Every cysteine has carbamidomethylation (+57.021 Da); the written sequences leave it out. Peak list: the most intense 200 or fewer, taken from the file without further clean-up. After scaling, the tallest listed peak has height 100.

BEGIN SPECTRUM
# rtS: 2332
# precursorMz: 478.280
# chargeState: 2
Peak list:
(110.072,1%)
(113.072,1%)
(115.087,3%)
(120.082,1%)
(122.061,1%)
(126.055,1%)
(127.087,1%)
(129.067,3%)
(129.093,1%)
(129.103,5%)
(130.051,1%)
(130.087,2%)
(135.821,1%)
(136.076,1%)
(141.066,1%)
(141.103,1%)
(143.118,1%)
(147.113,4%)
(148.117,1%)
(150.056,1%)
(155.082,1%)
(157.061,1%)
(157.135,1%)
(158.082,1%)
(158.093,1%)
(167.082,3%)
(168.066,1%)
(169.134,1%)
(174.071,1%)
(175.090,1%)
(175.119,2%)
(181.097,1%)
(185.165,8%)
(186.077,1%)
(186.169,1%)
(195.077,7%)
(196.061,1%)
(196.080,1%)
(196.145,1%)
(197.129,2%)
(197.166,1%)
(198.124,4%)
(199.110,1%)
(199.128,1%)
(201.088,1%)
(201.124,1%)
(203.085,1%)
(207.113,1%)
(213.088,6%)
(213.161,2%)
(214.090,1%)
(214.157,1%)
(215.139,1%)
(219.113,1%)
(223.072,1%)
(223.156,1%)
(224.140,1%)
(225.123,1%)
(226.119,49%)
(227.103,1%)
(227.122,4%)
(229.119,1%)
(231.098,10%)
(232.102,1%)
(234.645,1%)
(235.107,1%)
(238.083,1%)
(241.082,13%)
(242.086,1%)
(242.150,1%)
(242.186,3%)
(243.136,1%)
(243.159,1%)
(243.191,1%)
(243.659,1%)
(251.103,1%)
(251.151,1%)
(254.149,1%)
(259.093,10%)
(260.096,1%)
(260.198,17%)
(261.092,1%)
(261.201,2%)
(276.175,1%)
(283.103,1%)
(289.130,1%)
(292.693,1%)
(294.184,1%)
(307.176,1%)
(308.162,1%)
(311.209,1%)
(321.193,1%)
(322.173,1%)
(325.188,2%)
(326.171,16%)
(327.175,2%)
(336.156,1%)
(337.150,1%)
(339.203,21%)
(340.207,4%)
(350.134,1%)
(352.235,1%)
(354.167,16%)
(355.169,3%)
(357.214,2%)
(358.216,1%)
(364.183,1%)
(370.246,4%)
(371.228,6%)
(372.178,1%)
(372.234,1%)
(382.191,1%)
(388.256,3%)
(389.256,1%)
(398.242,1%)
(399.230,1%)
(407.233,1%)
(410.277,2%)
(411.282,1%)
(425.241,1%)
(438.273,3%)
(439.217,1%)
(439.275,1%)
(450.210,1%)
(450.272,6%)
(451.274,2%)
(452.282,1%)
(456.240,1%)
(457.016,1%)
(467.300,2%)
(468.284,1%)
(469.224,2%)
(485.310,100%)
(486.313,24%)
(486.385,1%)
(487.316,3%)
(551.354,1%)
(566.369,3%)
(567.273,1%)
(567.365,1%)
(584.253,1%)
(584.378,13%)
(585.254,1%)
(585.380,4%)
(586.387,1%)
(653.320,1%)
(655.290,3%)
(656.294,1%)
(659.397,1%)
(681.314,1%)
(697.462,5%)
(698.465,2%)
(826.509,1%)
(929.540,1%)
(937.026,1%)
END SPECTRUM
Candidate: EEIVPQIK
Confidence: 99%
Other contenders: none close
Calculated mass: 954.5386 Da | Share of listed intensity explained: 78% | Backbone bonds with an ion: 7 of 7 | Measured neutral mass: 954.545 Da
Peak labels: 147.113 y1; 260.198 y2; 388.256 y3; 485.310 y4; 243.159 y4++; 584.378 y5; 292.693 y5++; 697.462 y6; 826.509 y7; 259.093 b2; 372.178 b3; 129.103 y1-H2O; 130.087 y1-NH3; 242.186 y2-H2O; 370.246 y3-H2O; 371.228 y3-NH3; 467.300 y4-H2O; 468.284 y4-NH3; 234.645 y4-NH3++; 241.082 b2-H2O; 354.167 b3-H2O; 231.098 a2; 169.134 int(VP-CO); 185.165 int(IV-CO); 197.129 int(VP); 198.124 int(PQ-CO); 213.161 int(IV); 214.157 int(QI-CO); 215.139 int(EI-CO); 225.123 int(EI-H2O); 226.119 int(PQ); 242.150 int(QI); 243.136 int(EI); 325.188 int(VPQ); 339.203 int(PQI); 438.273 int(IVPQ); 148.117 y1 isotope; 186.169 int(IV-CO) isotope; 199.128 int(PQ-CO) isotope; 227.122 int(PQ) isotope; 232.102 a2 isotope; 242.086 b2-H2O isotope; 243.191 y2-H2O isotope; 243.659 y4++ isotope; 260.096 b2 isotope; 261.201 y2 isotope; 340.207 int(PQI) isotope; 355.169 b3-H2O isotope; 372.234 y3-NH3 isotope; 389.256 y3 isotope; 439.275 int(IVPQ) isotope; 486.313 y4 isotope; 487.316 y4 2nd isotope; 585.380 y5 isotope; 586.387 y5 2nd isotope; 698.465 y6 isotope

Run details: Species sampled: Homo sapiens. Fragmentation type: HCD.